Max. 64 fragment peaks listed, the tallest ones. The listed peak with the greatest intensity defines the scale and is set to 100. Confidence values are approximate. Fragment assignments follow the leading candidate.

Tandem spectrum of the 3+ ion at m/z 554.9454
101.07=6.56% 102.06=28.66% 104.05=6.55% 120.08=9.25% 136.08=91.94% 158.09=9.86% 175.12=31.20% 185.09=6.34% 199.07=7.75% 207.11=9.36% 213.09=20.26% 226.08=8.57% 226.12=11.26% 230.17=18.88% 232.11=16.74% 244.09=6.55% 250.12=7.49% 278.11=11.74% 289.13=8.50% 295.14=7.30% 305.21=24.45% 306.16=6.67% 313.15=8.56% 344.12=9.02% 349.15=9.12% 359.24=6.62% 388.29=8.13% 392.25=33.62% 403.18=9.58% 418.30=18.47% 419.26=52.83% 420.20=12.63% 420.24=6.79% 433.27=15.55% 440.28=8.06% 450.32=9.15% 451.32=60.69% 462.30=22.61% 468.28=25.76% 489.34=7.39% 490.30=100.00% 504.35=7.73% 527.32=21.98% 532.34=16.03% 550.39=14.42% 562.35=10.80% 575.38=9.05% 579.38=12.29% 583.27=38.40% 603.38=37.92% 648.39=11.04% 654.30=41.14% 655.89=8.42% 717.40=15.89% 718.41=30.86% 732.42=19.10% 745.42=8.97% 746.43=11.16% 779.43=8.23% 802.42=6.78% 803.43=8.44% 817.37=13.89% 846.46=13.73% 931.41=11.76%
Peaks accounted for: 175.12 = y(1) +R | 306.16 = y(2) +M | 420.20 = y(3) +N | 583.27 = y(4) +Y | 654.30 = y(5) +A | 817.37 = y(6) +Y | 931.41 = y(7) +N | 419.26 = b(1) +(+304.21)-N | 490.30 = b(2) +A | 603.38 = b(3) +L | 732.42 = b(4) +E | 846.46 = b(5) +N | 158.09 = y(1)-NH3 | 289.13 = y(2)-NH3 | 403.18 = y(3)-NH3 | 462.30 = a(2) | 575.38 = a(3) | 226.08 = int EN-H2O | 244.09 = int EN | 250.12 = int NY-CO | 278.11 = int NY | 349.15 = int NYA | 102.06 = imm. E | 104.05 = imm. M | 136.08 = imm. Y | 305.21 = intact tag
Candidate peptides:
1. (+304.21)-NALENYAYNMR (prob. 99%)
Mods: a TMTpro tag on the N-terminus; Elemental formula: C66[13C]7H112N18[15N]2O22S; Calculated mass: 1661.8156 Da; Backbone bonds with an ion: 10 of 10; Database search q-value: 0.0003; Measured neutral mass: 1661.814 Da

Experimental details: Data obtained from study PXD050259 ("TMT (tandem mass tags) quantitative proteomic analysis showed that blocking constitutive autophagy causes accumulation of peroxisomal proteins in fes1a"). The specimen is from Arabidopsis thaliana. Protease: trypsin. Instrument and fragmentation method: Q Exactive HF, HCD.